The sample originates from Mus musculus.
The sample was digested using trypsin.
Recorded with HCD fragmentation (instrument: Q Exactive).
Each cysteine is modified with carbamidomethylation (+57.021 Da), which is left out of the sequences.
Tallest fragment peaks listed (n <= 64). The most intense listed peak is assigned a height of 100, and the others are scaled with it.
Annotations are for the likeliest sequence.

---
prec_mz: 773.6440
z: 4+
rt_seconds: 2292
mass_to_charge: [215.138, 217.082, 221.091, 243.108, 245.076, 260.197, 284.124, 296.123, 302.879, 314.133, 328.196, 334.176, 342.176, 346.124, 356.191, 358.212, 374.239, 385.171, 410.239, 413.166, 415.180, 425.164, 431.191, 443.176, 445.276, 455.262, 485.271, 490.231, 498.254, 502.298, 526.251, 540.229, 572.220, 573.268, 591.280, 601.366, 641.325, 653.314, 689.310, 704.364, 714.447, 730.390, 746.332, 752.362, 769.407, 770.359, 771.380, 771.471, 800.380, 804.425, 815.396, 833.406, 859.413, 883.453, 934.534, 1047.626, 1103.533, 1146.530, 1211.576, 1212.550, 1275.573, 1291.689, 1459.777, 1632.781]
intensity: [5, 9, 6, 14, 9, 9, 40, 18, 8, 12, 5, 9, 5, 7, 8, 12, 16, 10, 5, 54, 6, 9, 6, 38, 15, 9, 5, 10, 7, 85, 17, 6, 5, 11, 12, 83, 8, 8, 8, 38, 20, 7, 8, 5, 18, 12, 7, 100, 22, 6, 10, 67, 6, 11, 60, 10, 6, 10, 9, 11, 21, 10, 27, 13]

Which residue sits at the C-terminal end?
K (lysine).

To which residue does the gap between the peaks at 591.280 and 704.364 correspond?
The distance between the peaks is 113.084, which fits the residue mass of leucine or isoleucine (L/I), 113.084.

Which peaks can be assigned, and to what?
260.197 y2 +LK | 374.239 y3 +N | 445.276 y4 +A | 502.298 y5 +G | 601.366 y6 +V | 714.447 y7 +I | 771.471 y8 +G | 934.534 y9 +Y | 1047.626 y10 +L | 1291.689 y12 +DE | 1459.777 y14 +PA | 730.390 y14++ | 490.231 b4 | 591.280 b5 +T | 704.364 b6 +I | 833.406 b7 +E | 1146.530 b10 +PSE | 1275.573 b11 +E | 1632.781 b14 +PLF | 485.271 y5-NH3 | 573.268 b5-H2O | 769.407 b7-CH4SO | 815.396 b7-H2O | 1211.576 b11-CH4SO | 215.138 int(TI) | 217.082 int(SE) | 221.091 int(YG) | 243.108 int(GAN) | 245.076 int(DE) | 284.124 int(PAD) | 296.123 int(EPS-H2O) | 314.133 int(EPS) | 334.176 int(LYG) | 342.176 int(VGAN) | 346.124 int(SEE) | 356.191 int(GANL) | 358.212 int(PLF) | 413.166 int(PADE) | 431.191 int(FPAD) | 443.176 int(EPSE) | 455.262 int(PLFP) | 526.251 int(PADEL) | 540.229 int(PSEEP) | 641.325 int(PLFPAD) | 653.314 int(PSEEPL) | 689.310 int(PADELY)

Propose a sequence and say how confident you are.
1) KM(ox)DVTIEPSEEPLFPADELYGIVGANLK	99%

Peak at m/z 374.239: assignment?
The identity of the m/z 374.239 peak is y3: the last 3 residues (NLK), charge 1+.

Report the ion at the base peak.
That's y8 at m/z 771.471, in other words the last 8 residues (GIVGANLK), charge 1+.

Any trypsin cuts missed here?
Number missed: 1, directly after K1.

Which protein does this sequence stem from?
Methylcrotonoyl-CoA carboxylase beta chain, mitochondrial (Mccc2, Q3ULD5), residues 299 to 326.